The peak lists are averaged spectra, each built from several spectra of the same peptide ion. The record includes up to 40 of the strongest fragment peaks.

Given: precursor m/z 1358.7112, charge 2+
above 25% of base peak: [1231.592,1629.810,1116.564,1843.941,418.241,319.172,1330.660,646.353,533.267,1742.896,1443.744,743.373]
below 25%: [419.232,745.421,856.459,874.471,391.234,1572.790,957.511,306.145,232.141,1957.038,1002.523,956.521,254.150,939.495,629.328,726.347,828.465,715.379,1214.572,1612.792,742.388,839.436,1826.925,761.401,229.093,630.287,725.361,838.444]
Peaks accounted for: 1231.592 y11, 1629.810 y15, 1116.564 y10, 1843.941 y17, 418.241 y4, 319.172 y3, 1330.660 y12, 646.353 b6, 533.267 y5, 1742.896 y16, 1443.744 y13, 743.373 b7-NH3, 419.232 b4, 745.421 y7, 856.459 b8-NH3, 874.471 y8, 391.234 a4, 1572.790 y14, 957.511 b9-NH3, 306.145 int. TGF, 232.141 y2, 1957.038 y18, 1002.523 y9, 956.521 b9-H2O, 254.150 b3-H2O, 629.328 b6-NH3, 1214.572 y11-NH3, 1612.792 y15-NH3, 742.388 b7-H2O, 1826.925 y17-NH3, 229.093 int. NN
What it could be:
1. LTGFLNNITLGELVN[Deamidated]NQEVLDVSGR - 0.95
Molecular formula: C118H194N32O41
Calculated monoisotopic mass: 2715.4079 Da
From protein: HTH-type transcriptional regulator IscR (iscR, P0AGK8)
Protein positions: 117-141

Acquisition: The sample originates from Escherichia coli. Precursors were fragmented using HCD.